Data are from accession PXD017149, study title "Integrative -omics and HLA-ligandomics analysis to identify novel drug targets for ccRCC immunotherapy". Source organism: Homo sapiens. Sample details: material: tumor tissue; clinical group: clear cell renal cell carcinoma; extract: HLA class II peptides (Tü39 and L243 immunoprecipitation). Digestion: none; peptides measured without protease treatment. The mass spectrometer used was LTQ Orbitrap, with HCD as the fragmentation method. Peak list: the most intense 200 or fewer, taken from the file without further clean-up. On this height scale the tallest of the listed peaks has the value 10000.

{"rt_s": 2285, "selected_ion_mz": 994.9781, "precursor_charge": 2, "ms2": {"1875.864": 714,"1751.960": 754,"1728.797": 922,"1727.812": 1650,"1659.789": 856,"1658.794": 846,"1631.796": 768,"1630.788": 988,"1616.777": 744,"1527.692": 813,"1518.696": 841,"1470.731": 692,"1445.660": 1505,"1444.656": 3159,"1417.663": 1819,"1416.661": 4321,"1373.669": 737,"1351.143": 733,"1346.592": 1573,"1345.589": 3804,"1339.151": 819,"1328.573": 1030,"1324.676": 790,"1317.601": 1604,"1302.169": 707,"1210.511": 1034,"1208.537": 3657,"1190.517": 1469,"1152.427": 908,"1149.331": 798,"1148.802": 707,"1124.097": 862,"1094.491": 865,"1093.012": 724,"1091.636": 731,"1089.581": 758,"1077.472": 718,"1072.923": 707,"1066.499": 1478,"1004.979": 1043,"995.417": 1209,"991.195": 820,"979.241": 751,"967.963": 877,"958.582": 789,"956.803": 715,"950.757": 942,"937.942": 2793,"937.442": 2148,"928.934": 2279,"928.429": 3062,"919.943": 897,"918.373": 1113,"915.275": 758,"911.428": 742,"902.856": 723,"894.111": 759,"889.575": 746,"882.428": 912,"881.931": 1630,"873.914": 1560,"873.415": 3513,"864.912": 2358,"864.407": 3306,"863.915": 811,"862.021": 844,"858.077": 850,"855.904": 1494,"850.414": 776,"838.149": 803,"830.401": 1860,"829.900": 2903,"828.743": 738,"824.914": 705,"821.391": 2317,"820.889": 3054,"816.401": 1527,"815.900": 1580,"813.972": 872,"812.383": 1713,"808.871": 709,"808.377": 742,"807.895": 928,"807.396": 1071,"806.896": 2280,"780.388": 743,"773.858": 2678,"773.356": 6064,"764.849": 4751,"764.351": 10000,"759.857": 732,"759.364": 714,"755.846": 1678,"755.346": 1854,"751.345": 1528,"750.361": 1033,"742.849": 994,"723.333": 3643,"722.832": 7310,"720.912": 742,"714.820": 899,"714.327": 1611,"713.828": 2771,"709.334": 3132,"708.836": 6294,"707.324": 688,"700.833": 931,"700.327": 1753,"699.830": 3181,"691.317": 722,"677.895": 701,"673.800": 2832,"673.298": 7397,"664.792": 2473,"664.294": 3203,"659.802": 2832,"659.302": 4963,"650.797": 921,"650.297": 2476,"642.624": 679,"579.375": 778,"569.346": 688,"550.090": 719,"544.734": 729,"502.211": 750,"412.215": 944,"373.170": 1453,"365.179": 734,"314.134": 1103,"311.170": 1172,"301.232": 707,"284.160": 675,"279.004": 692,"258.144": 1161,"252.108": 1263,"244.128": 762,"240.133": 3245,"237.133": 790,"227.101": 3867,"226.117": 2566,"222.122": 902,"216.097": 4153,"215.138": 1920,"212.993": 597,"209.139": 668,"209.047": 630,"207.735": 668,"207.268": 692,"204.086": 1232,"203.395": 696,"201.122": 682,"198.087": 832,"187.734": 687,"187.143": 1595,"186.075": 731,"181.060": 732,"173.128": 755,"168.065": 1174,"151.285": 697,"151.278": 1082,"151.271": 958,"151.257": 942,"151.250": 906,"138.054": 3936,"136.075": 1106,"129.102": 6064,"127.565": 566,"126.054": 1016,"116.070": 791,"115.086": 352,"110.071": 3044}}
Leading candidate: EKDEYACRVNHVTLSQP
Probability correct: 99%
Elemental formula: C84H133N25O29S
Precursor mass error: -0.3 ppm
Backbone bonds with an ion: 12 of 16
Taxon: Homo sapiens
Ions assigned:
- 764.351: b_13-18^2
- 673.298: b_11^2
- 722.832: b_12^2
- 773.356: b_13^2
- 764.849: b_13-18^2 isotope
- 1416.661: a_12
- 216.097: int SQ
- 227.101: y_2-17
- 1345.589: b_11
- 1208.537: b_10
- 723.333: b_12^2 isotope
- 873.415: b_15^2
- 864.407: b_15-18^2
- 240.133: b_2-18
- 664.294: b_11-18^2
- 1444.656: b_12
- 928.429: b_16-18^2
- 820.889: b_14-18^2
- 110.071: Imm-H
- 829.900: b_14^2
- 673.800: b_11^2 isotope
- 937.942: b_16^2 isotope
- 713.828: b_12-18^2
- 773.858: b_13^2 isotope
- 226.117: y_2-18
- 664.792: b_11-18^2 isotope
- 864.912: b_15-18^2 isotope
- 821.391: b_14-18^2 isotope
- 928.934: b_16-18^2 isotope
- 937.442: b_16^2
- 215.138: int TL
- 830.401: b_14^2 isotope
- 1417.663: a_12 isotope
- 1727.812: b_15-18
- 714.327: b_12-18^2 isotope
- 1317.601: a_11
- 187.143: int TL-28
- 1346.592: b_11 isotope
- 873.914: b_15^2 isotope
- 1445.660: b_12 isotope
- 1066.499: a_9
- 1190.517: b_10-18
- 373.170: b_3
- 252.108: int NH
- 258.144: b_2
- 136.075: Imm-Y
- 314.134: y_3-17
- 1328.573: b_11-17
- 1630.788: a_14
- 1094.491: b_9
- 1659.789: b_14 isotope
- 1658.794: b_14
- 198.087: int SQ-18
- 1527.692: b_13-18
- 116.070: y_1
- 237.133: int HV
- 1324.676: y_12
- 1631.796: a_14 isotope
- 244.128: y_2
- 173.128: int VT-28
- 502.211: b_4
- 1616.777: y_14
- 1077.472: b_9-17
- 201.122: int VT
- 209.139: int HV-28